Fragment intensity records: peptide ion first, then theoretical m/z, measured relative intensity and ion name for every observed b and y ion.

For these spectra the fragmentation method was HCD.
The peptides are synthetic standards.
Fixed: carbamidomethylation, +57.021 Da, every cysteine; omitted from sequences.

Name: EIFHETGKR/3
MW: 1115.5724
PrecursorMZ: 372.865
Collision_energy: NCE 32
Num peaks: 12
175.1190 40 y1
180.6213 2 y3(2+)
231.1452 4 y4(2+)
243.1339 5 b2
295.6665 2 y5(2+)
303.2139 4 y2
360.2354 23 y3
364.1959 100 y6(2+)
437.7301 23 y7(2+)
461.2831 45 y4
590.3256 84 y5
727.3846 9 y6

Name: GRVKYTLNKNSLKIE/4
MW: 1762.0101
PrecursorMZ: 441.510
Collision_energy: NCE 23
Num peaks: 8
148.0604 33 y1
302.6819 33 b5(2+)
501.6316 33 b13(3+)
529.8138 33 y9(2+)
530.8167 100 b9(2+)
539.3262 67 b14(3+)
580.3377 67 y10(2+)
589.3555 67 y5

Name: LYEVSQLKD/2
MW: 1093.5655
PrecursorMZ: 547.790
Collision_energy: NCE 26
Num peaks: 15
134.0448 1 y1
262.1397 10 y2
277.1547 42 b2
375.2238 5 y3
406.1973 19 b3
481.2713 1 b8(2+)
491.2480 7 y8(2+)
503.2824 3 y4
505.2657 5 b4
590.3144 27 y5
689.3828 31 y6
720.3563 3 b6
818.4254 100 y7
833.4404 4 b7
981.4888 25 y8

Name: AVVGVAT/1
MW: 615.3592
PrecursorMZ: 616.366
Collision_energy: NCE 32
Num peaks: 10
120.0655 3 y1
171.1128 27 b2
191.1026 14 y2
270.1812 9 b3
290.1711 2 y3
327.2027 100 b4
347.1925 2 y4
426.2711 17 b5
446.2609 5 y5
497.3082 4 b6

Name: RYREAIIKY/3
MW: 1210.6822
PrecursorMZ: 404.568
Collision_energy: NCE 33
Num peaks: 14
182.0812 89 y1
238.6400 4 b3(2+)
303.1613 13 b4(2+)
310.1761 10 y2
320.1717 2 b2
338.6799 40 b5(2+)
395.2219 87 b6(2+)
423.2602 1 y3
451.7640 52 b7(2+)
476.2728 2 b3
515.8115 100 b8(2+)
676.3525 3 b5
789.4366 13 b6
902.5207 3 b7

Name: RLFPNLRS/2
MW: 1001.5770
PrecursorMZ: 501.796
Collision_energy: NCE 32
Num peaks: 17
106.0499 10 y1
257.6605 3 b4(2+)
262.1510 7 y2
270.1924 20 b2
293.6690 8 y5(2+)
314.6819 9 b5(2+)
367.2032 9 y6(2+)
375.2350 7 y3
417.2609 95 b3
449.2745 93 b7(2+)
489.2780 5 y4
514.3137 4 b4
586.3307 72 y5
628.3566 100 b5
733.3992 72 y6
741.4406 51 b6
846.4832 74 y7

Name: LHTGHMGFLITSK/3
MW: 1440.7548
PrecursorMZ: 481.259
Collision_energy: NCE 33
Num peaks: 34
147.1128 50 y1
234.1448 64 y2
251.1503 100 b2
273.6428 36 b5(2+)
335.1925 94 y3
339.1630 7 b6(2+)
352.1979 7 b3
354.7182 2 y6(2+)
367.6738 34 b7(2+)
409.2194 7 b4
441.2080 64 b8(2+)
448.2766 48 y4
448.7491 4 y8(2+)
497.7500 31 b9(2+)
517.2786 34 y9(2+)
545.7893 11 y10(2+)
546.2783 52 b5
554.2921 3 b10(2+)
561.3607 33 y5
596.3132 41 y11(2+)
604.8159 1 b11(2+)
648.3319 1 b12(2+)
664.8427 14 y12(2+)
677.3188 2 b6
708.4291 20 y6
734.3403 6 b7
765.4505 70 y7
881.4087 19 b8
896.4910 25 y8
994.4927 14 b9
1033.5499 2 y9
1090.5714 3 y10
1107.5768 1 b10
1191.6190 1 y11

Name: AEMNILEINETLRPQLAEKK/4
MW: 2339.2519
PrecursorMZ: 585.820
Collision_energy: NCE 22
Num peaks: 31
147.1128 3 y1
201.0870 34 b2
275.2078 3 y2
332.1275 5 b3
438.2576 4 y11(3+)
446.1704 9 b4
476.2719 18 y12(3+)
485.2956 6 y8(2+)
513.9666 23 y13(3+)
541.8376 23 y9(2+)
556.9808 13 y14(3+)
559.2545 48 b5
592.3615 54 y10(2+)
594.6755 39 y15(3+)
632.3702 8 y16(3+)
656.8828 51 y11(2+)
670.3845 13 y17(3+)
672.3385 15 b6
713.9042 100 y12(2+)
714.0647 63 y18(3+)
757.0789 3 y19(3+)
764.3954 3 b13(2+)
770.4463 33 y13(2+)
801.3811 34 b7
813.4828 3 y7
834.9676 39 y14(2+)
891.5096 22 y15(2+)
914.4652 6 b8
948.0516 4 y16(2+)
1005.0731 1 y17(2+)
1028.5081 3 b9

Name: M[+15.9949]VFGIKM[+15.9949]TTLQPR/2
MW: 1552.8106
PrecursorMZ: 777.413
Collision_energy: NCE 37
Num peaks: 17
175.1190 43 y1
247.1111 87 b2
272.1717 70 y2
394.1795 52 b3
400.2303 15 y3
451.2010 19 b4
495.7737 24 y8(2+)
513.3143 20 y4
564.2850 11 b5
614.3621 67 y5
654.3607 33 y11(2+)
715.4097 100 y6
862.4451 41 y7
990.5401 26 y8
1103.6241 11 y9
1160.6456 22 y10
1307.7140 17 y11